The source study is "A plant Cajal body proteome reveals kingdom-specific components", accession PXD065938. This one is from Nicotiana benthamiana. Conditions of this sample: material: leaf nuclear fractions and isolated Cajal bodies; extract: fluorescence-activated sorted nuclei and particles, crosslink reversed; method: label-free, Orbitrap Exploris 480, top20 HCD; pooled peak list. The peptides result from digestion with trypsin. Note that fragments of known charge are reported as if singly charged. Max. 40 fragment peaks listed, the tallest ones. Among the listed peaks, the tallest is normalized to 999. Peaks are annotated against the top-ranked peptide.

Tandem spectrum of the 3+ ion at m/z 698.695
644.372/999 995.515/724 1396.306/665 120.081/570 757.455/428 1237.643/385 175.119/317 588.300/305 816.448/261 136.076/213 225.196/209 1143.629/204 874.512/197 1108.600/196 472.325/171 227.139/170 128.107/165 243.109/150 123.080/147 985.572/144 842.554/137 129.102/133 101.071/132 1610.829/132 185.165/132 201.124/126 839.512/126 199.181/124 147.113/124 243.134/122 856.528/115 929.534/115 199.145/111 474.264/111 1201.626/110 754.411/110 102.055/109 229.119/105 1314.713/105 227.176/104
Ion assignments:
| m/z | ion |
|---|---|
| 120.08 | immonium F |
| 175.12 | y1+ |
| 874.51 | y7+ |
| 243.11 | b2+ |
| 101.07 | immonium Q |
| 1610.83 | y13+ |
ID: NQQLDVFM(+15.99)DIVDFLKPR - fairly high, 90%
Molecular formula: C94H148N24O28S; Monoisotopic mass: 2093.0616 Da; Intensity explained: 17%; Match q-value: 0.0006; Neutral mass: 2093.063 Da; Residues the ladder does not order: N1-Q2, Q3-L4, D5-I10, V11-P16